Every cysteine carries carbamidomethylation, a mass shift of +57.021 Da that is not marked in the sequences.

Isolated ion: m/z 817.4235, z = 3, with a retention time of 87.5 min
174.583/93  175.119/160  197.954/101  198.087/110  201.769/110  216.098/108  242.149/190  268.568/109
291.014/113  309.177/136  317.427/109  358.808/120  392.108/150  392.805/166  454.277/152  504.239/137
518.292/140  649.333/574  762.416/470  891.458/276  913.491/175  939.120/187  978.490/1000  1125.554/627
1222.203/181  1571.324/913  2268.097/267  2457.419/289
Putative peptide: IQLTNQGIINTEFSEIMTELR
Posterior probability: 90%
Other contenders: none
Explained intensity: 51%
Cleavages seen: 8 of 20
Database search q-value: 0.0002
Residues the ladder does not order: I1-Q2, L3-E12, T18-L20
Fragment assignments: 978.490: y8 | 1125.554: y9 | 649.333: y5 | 762.416: y6 | 891.458: y7 | 242.149: b2 | 175.119: y1 | 518.292: y4 | 198.087: int(TN-H2O) | 216.098: int(TN)

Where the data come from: The sample derives from Schistosoma mansoni. Sample conditions: material: esophageal fragment of adult worm; time: adult, 45 days after mouse infection. enzyme=trypsin. Analysis was carried out on Q Exactive HF.